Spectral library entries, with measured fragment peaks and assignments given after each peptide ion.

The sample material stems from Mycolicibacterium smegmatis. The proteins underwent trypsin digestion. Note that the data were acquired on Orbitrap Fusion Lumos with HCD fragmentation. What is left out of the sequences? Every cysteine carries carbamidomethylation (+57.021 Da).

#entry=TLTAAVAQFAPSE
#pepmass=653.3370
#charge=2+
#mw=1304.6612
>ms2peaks
120.080=61 <Imm-F>
129.102=64
148.060=54 <y1+>
178.211=112
185.091=202 <internal PS>
187.143=128 <a2+>
215.138=69 <b2+>
217.136=41
235.091=198 <y2+>
245.130=41
277.082=32
298.175=33 <b3-H2O+>
314.133=80 <y3-H2O+>
332.144=1000 <y3+>
347.170=86 <internal AQF>
367.090=78
388.047=450
403.180=118 <y4+>
426.238=22
440.249=127 <b5-H2O+>
458.260=45 <b5+>
485.142=24
509.217=24
521.305=37
539.317=35 <b6-H2O+>
557.326=52 <b6+>
593.147=32
595.123=28
610.351=40 <b7-H2O+>
637.134=39
690.363=30
739.413=25
742.385=29
757.421=37
885.472=45 <b9-H2O+>
895.485=25
903.487=37 <b9+>
956.516=32 <b10-H2O+>
$$$$
Certainty: almost certain

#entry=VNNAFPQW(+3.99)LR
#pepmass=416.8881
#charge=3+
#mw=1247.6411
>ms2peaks
115.086=163
120.080=754 <Imm-F>
158.092=408 <y1-NH3+>
175.118=767 <y1+>
178.210=511
191.743=177
214.117=391 <b2+>
217.080=181
226.118=370 <internal PQ>
245.131=266
288.201=1000 <y2+>
294.145=139
300.128=255 <internal NNA>
328.161=232 <b3+>
346.972=266
352.196=239 <y5++>
399.197=298 <b4+>
399.233=390
478.275=403 <y3+>
513.968=142
584.460=181
589.306=246 <y4-NH3+>
606.332=289 <y4+>
668.345=173
703.384=428 <y5+>
736.223=156
877.956=167
1075.712=186
$$$$
Certainty: highly likely

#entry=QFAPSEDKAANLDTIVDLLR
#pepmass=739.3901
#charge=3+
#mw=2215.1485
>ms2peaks
158.079=107
159.901=91
161.724=99
178.210=392
230.128=198
231.112=420
248.138=297 <a2+>
258.123=372 <b2-H2O+>
259.106=279 <b2-NH3+>
276.133=449 <b2+>
307.709=115
320.187=113
329.160=339 <b3-H2O+>
330.143=263 <b3-NH3+>
342.363=117
347.170=645 <b3+>
401.285=449 <y3+>
457.044=154
516.311=283 <y4+>
521.243=166
557.252=196 <internal PSEDK>
610.283=174
615.379=1000 <y5+>
628.296=146 <b12-NH3++>
721.917=182
727.377=189
728.464=348 <y6+>
733.383=751 <precursor-H2O+++>
829.509=650 <y7+>
885.395=151
887.463=144
935.494=914 <y17++>
944.535=982 <y8+>
971.011=580 <y18++>
1057.618=298 <y9+>
1142.519=162
1171.660=372 <y10+>
1187.681=136
1209.527=161
1242.700=393 <y11+>
1313.729=357 <y12+>
1315.718=129
$$$$
Certainty: almost certain

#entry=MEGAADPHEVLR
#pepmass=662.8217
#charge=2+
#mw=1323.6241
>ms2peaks
129.065=23 <internal GA>
129.101=29
175.118=103 <y1+>
178.210=35
187.070=22 <internal EG>
188.073=80
233.094=213 <a2+>
235.117=35 <internal PH>
258.107=37 <internal EGA>
261.089=220 <b2+>
288.201=75 <y2+>
298.138=28
315.128=58 <internal GAAD>
318.110=231 <b3+>
375.715=229 <y6++>
387.269=74 <y3+>
389.147=79 <b4+>
418.238=29
426.159=25
433.228=25 <y7++>
444.170=36
468.747=41 <y8++>
469.729=26
516.311=81 <y4+>
532.775=228 <y10++>
575.209=68 <b6+>
588.291=70 <y11-H2O++>
597.296=59 <y11++>
606.279=69
646.348=51
653.370=60 <y5+>
654.312=49
718.408=13
733.393=16 <y6-NH3+>
750.422=1000 <y6+>
775.392=83
865.448=166 <y7+>
936.487=155 <y8+>
938.453=71
1007.529=20 <y9+>
1009.494=27
1037.427=27 <b10+>
1064.544=240 <y10+>
1124.511=22
1193.586=39 <y11+>
$$$$
Certainty: almost certain

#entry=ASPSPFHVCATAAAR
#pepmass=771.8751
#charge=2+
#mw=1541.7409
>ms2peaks
136.075=42
157.097=105 <internal SP-CO>
159.076=41 <b2+>
167.081=66 <internal SP-H2O>
175.118=155 <y1+>
185.091=204 <internal SP>
209.139=59 <internal HV-CO>
217.133=88 <internal PF-CO>
237.134=75 <internal HV>
238.117=70 <b3-H2O+>
245.128=44 <internal PF>
285.133=44 <internal FH>
317.192=44 <y3+>
325.149=57 <b4-H2O+>
343.160=52 <b4+>
382.186=119 <internal PFH>
388.228=66 <y4+>
401.217=35
412.197=49
478.738=476 <y9++>
481.254=50 <internal PFHV>
489.276=73 <y5+>
552.273=77 <y10++>
557.264=73
560.313=122 <y6+>
566.270=86 <internal PSPFH>
591.793=57 <y11-H2O++>
600.798=1000 <y11++>
692.841=943 <y13++>
720.343=736 <y7+>
762.870=681 <precursor-H2O++>
819.411=556 <y8+>
823.408=65 <b8+>
956.469=449 <y9+>
1103.535=140 <y10+>
1200.589=382 <y11+>
1269.613=30 <y12-H2O+>
1287.622=132 <y12+>
1368.622=27 <b14+>
1384.673=55 <y13+>
$$$$
Certainty: almost certain